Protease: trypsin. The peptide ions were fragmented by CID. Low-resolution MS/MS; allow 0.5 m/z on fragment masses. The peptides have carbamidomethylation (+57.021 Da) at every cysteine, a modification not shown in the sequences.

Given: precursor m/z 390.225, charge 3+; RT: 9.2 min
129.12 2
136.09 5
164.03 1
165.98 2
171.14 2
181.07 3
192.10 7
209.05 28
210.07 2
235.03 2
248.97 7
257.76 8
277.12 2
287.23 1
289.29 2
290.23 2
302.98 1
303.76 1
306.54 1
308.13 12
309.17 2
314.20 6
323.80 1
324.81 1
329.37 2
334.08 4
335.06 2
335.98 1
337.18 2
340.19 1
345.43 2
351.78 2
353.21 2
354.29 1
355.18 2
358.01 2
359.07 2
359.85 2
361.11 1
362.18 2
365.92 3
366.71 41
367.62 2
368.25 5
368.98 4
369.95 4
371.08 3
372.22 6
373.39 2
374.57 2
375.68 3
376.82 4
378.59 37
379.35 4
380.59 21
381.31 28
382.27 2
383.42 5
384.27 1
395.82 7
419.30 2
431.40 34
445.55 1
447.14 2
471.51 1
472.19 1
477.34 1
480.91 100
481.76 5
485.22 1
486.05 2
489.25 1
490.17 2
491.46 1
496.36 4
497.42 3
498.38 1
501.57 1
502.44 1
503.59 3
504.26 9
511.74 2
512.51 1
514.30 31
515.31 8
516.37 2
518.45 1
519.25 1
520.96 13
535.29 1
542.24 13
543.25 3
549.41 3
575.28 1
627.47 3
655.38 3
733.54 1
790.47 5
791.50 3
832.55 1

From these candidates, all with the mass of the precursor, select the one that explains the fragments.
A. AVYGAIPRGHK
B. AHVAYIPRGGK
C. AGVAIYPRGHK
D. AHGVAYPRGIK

B
Matches among the b and y ions: 8 for A, 16 for B, 10 for C and 6 for D.

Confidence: confident, 99%
Annotation:
136.09: immonium Y
181.07: a2
209.05: b2
257.76: y5++
308.13: b3
314.20: y6++
366.71: y10+++
376.82: b7++
395.82: y7++
431.40: y8++
480.91: y9++
514.30: y5
515.31: y5 isotope
542.24: b5
543.25: b5 isotope
549.41: y10++
655.38: b6
790.47: y7
791.50: y7 isotope